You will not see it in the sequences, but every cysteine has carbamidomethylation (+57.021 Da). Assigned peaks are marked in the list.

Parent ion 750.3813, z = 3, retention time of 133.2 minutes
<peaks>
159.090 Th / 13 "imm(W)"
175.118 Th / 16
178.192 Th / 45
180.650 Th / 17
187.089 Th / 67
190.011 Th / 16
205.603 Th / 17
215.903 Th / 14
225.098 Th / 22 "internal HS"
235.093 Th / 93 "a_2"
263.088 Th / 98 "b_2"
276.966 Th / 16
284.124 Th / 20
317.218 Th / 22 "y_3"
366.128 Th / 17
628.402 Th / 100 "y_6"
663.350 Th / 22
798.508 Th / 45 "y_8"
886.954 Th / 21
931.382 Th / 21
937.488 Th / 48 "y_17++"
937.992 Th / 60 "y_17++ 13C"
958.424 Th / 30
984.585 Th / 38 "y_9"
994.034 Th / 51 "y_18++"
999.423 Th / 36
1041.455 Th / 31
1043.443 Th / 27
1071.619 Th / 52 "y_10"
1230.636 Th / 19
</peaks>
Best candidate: MMITSQDVLHSWAVPTLGLK, carrying a sodium ion in place of a proton (+21.982 Da) at an undetermined site (40%)
Measured neutral mass: 2248.122 Da

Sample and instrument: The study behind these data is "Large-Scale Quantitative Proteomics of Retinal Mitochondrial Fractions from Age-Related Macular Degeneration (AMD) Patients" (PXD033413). The specimen is from Homo sapiens. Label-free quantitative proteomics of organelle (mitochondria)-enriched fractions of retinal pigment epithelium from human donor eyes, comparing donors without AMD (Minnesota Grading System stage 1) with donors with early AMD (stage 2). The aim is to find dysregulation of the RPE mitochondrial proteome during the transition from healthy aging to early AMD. The sample: material: retinal pigment epithelium, organelle-enriched fraction; clinical group: early AMD (Minnesota Grading System stage 2). Proteolysis was carried out with trypsin. Run on Orbitrap Fusion Lumos.